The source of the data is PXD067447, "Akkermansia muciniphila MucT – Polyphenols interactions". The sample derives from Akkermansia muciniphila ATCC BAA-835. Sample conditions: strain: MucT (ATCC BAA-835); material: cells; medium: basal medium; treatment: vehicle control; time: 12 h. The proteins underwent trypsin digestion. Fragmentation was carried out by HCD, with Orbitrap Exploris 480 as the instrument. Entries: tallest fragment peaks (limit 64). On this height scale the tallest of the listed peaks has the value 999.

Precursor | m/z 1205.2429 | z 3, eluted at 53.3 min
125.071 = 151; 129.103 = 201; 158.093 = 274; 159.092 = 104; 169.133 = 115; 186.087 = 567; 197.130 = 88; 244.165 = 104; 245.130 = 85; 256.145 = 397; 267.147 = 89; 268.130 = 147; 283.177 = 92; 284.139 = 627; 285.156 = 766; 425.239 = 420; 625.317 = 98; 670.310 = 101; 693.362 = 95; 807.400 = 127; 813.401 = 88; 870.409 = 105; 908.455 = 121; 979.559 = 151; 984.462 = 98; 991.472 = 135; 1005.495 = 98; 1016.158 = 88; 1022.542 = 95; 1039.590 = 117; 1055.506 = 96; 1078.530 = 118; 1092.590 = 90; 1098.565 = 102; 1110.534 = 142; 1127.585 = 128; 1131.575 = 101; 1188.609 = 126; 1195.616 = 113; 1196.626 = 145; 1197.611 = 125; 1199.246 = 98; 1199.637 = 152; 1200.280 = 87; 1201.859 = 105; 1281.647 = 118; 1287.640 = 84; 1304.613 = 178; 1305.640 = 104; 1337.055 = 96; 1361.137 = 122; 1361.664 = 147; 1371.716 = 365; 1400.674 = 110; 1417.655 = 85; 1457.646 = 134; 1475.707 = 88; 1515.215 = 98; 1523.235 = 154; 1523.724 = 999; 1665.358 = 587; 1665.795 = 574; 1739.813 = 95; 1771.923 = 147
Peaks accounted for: y1-H2O (129.103), a2 (158.093), Imm-W (159.092), b2 (186.087), b3-H2O (267.147), b3-NH3 (268.130), internal-PGK (283.177), b3 (285.156), y6 (670.310), y16²⁺ (870.409), b21-H2O²⁺ (1098.565), precursor-H2O³⁺ (1199.246), y24²⁺ (1304.613), y25²⁺ (1361.137), y26²⁺ (1417.655), y13 (1457.646), y28-NH3²⁺ (1515.215), y28²⁺ (1523.724), y16 (1739.813)
Potential peptides:
1. NAVPWPDILADYSLMSTPGKGWSAAWQ(deam)SYSGEK (70%)
Measured neutral mass: 3612.707 Da